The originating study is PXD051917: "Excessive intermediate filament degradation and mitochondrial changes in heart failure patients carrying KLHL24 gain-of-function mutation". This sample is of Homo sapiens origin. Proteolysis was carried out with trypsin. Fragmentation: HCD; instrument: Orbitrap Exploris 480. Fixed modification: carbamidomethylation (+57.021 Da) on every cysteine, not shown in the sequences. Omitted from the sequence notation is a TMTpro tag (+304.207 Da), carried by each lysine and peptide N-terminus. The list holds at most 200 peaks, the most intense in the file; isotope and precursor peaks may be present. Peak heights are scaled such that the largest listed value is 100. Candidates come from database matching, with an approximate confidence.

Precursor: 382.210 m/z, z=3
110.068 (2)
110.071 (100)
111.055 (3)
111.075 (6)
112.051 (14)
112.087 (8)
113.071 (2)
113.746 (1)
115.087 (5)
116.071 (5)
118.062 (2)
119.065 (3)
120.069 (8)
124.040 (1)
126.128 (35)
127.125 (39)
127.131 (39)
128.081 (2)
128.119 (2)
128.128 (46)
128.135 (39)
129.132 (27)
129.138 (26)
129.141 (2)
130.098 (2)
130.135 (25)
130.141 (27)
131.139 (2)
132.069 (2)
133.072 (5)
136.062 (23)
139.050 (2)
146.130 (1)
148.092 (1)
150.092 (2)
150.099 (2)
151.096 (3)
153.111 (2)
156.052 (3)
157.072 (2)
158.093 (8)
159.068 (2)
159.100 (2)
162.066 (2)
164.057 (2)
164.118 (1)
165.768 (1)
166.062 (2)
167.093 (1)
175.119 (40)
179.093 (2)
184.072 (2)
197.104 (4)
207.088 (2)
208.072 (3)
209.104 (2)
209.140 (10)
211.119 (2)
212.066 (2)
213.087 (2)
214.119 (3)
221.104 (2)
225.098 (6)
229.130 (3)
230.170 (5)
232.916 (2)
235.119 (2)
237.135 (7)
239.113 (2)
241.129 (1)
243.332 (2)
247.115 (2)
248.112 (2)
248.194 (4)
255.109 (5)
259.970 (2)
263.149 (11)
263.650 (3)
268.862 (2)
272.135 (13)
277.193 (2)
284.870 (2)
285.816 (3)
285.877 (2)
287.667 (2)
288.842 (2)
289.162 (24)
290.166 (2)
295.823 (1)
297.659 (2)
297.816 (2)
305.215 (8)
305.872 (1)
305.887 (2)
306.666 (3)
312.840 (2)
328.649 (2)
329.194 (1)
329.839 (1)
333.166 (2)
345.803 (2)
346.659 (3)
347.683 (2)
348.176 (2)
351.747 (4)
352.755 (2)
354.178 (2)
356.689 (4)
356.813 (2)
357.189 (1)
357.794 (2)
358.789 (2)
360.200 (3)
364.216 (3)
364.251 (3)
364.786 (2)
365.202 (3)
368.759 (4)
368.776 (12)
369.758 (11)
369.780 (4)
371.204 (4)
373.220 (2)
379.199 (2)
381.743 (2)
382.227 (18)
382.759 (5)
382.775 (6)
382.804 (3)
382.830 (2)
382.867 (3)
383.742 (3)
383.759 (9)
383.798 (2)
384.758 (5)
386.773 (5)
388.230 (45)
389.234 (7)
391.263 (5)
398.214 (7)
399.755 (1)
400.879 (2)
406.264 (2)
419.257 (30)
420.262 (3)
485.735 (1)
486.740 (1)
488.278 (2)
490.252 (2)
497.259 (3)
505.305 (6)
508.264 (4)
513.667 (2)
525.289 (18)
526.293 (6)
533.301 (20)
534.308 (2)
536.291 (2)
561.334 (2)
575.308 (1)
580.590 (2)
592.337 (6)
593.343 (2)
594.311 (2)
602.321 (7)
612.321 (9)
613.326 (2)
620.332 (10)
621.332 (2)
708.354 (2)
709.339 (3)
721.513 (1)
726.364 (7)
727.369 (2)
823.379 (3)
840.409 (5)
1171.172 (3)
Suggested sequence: NNSHVNR
Probability correct: 99%
Not ruled out: -
Formula: C40[13C]7H78N16[15N]2O15; Calculated monoisotopic mass: 1143.6070 Da; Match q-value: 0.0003; Organism: Homo sapiens; Neutral mass: 1143.608 Da
Assignments:
* 175.119 = y1 +R
* 289.162 = y2 +N
* 388.230 = y3 +V
* 525.289 = y4 +H
* 263.149 = y4++
* 612.321 = y5 +S
* 306.666 = y5++
* 726.364 = y6 +N
* 419.257 = b1 +N
* 533.301 = b2 +N
* 620.332 = b3 +S
* 379.199 = b4++ +H
* 158.093 = y1-NH3
* 272.135 = y2-NH3
* 371.204 = y3-NH3
* 508.264 = y4-NH3
* 594.311 = y5-H2O
* 297.659 = y5-H2O++
* 708.354 = y6-H2O
* 709.339 = y6-NH3
* 602.321 = b3-H2O
* 391.263 = a1
* 505.305 = a2
* 592.337 = a3
* 197.104 = int SH-CO
* 207.088 = int SH-H2O
* 209.140 = int HV-CO
* 214.119 = int VN
* 225.098 = int SH
* 237.135 = int HV
* 110.071 = immonium H
* 112.087 = immonium R-NH3
* 305.215 = whole tag
* 126.128 = reporter ion
* 127.125 = reporter ion
* 127.131 = reporter ion
* 128.128 = reporter ion
* 128.135 = reporter ion
* 129.132 = reporter ion
* 129.138 = reporter ion
* 129.141 = reporter ion
* 130.135 = reporter ion
* 130.141 = reporter ion
* 131.139 = reporter ion
* 111.075 = immonium H isotope
* 263.650 = y4++ isotope
* 290.166 = y2 isotope
* 389.234 = y3 isotope
* 420.262 = b1 isotope
* 526.293 = y4 isotope
* 534.308 = b2 isotope
* 593.343 = a3 isotope
* 613.326 = y5 isotope
* 621.332 = b3 isotope
* 727.369 = y6 isotope